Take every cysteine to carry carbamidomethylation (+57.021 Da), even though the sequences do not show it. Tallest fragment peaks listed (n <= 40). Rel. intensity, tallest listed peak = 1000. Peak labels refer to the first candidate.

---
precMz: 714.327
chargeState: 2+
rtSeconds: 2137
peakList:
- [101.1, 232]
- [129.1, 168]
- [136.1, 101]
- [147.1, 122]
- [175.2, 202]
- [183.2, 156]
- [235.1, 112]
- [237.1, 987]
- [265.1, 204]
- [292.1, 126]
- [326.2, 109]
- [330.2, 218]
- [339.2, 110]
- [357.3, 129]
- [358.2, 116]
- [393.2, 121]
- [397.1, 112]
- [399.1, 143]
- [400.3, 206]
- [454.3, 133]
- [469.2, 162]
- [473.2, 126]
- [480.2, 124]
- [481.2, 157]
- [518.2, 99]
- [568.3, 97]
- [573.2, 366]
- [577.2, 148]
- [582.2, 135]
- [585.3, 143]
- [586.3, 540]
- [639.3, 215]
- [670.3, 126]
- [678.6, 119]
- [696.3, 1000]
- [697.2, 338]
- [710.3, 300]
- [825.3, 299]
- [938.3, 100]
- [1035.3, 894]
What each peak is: 147.1 -> y1; 481.2 -> y4; 582.2 -> y5; 639.3 -> y6; 710.3 -> y7; 825.3 -> y8; 938.3 -> y9; 1035.3 -> y10; 518.2 -> y10++; 265.1 -> b2; 393.2 -> b3; 129.1 -> y1-H2O; 573.2 -> y11-H2O++; 473.2 -> b4-NH3; 585.3 -> b5-H2O; 586.3 -> b5-NH3; 237.1 -> a2; 136.1 -> immonium Y
Likeliest peptide: TYQPIDAGTCSSK
Confidence in the match: near certain
Source protein: Uncharacterized protein (SPN3US_0090, G5DEI3)
Neutral mass: 1426.639 Da

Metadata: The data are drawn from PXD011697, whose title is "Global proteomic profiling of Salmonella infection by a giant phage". The sample analysed here came from Salmonella phage SPN3US. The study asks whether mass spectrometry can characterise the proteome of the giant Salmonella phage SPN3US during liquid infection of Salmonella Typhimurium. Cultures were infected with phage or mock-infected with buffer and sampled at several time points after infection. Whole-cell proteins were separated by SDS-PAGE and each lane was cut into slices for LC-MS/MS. Recorded for this sample: material: cells; medium: M9CA medium with glucose. Digested with trypsin. Instrument for these spectra: Orbitrap Fusion Lumos. Low-resolution MS/MS; allow 0.5 m/z on fragment masses.